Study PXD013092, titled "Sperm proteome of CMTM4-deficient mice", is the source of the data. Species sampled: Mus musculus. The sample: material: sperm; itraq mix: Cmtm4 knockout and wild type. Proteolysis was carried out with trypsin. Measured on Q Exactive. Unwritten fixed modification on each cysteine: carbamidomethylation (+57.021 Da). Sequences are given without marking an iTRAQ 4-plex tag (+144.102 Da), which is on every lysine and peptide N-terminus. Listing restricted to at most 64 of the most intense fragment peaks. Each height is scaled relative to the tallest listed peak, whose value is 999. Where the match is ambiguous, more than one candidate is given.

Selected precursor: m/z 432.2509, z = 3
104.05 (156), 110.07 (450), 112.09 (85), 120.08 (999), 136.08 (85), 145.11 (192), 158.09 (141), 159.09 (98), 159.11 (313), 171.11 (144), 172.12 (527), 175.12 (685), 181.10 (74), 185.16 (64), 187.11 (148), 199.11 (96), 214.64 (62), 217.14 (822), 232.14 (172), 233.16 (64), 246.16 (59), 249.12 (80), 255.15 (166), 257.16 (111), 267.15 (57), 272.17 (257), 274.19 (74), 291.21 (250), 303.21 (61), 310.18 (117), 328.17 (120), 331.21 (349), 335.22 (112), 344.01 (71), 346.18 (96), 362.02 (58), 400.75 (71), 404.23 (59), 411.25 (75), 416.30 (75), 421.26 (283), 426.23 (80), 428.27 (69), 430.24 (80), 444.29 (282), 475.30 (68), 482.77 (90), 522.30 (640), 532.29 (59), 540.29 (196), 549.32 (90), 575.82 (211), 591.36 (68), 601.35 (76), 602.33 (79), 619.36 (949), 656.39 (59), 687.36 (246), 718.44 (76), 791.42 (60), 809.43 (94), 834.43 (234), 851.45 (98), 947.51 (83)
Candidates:
- SVIFFERPR | 0.99
PTMs: only the fixed ones
Chemical formula: C58[13C]3H95N16[15N]O14
Explained intensity: 40%
Bonds covered: 7 of 8
From protein: Dynein axonemal intermediate chain 7 (Dnai7, Q6TDU8)
Order not shown by the fragments: F5-E6
Interpreted peaks: 175.12 -> y1 | 272.17 -> y2 | 428.27 -> y3 | 214.64 -> y3²⁺ | 851.45 -> y6 | 426.23 -> y6²⁺ | 482.77 -> y7²⁺ | 232.14 -> b1 | 331.21 -> b2 | 444.29 -> b3 | 591.36 -> b4 | 158.09 -> y1-NH3 | 255.15 -> y2-NH3 | 411.25 -> y3-NH3 | 540.29 -> y4-NH3 | 687.36 -> y5-NH3 | 834.43 -> y6-NH3 | 947.51 -> y7-NH3 | 303.21 -> a2 | 416.30 -> a3 | 112.09 -> R-NH3 immonium | 120.08 -> F immonium | 145.11 -> whole tag